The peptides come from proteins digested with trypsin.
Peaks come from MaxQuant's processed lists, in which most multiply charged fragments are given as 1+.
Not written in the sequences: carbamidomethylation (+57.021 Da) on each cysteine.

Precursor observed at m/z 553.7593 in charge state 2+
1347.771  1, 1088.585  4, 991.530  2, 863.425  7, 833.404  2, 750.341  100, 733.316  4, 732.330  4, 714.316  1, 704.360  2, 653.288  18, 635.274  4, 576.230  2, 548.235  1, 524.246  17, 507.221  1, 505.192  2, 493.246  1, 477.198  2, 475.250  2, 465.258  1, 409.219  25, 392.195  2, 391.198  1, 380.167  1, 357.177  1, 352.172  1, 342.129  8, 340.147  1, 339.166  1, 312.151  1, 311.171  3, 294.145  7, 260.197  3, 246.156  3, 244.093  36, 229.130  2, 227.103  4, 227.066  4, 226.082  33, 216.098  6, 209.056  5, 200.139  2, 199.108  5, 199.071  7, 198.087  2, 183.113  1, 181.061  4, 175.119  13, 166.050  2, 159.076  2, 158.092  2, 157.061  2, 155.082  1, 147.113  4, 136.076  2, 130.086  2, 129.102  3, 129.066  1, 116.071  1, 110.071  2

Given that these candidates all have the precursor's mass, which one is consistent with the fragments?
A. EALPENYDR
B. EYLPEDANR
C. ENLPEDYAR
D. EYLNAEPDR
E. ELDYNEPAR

Choice C (ENLPEDYAR). Series b and y, matched ions: 1 for A, 1 for B, 9 for C, 2 for D and 3 for E.

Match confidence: near certain
Peak labels:
136.08 → imm(Y)
158.09 → y1-NH3
175.12 → y1
199.11 → internal PE-CO
216.10 → a2
226.08 → b2-H2O
227.07 → b2-NH3
227.10 → internal PE
229.13 → y2-NH3
244.09 → b2
246.16 → y2
339.17 → b3-H2O
340.15 → b3-NH3
342.13 → internal PED
357.18 → b3
392.20 → y3-NH3
409.22 → y3
505.19 → internal PEDY
507.22 → y4-NH3
524.25 → y4
576.23 → internal PEDYA
635.27 → y5-H2O
653.29 → y5
732.33 → y6-H2O
733.32 → y6-NH3
750.34 → y6
863.43 → y7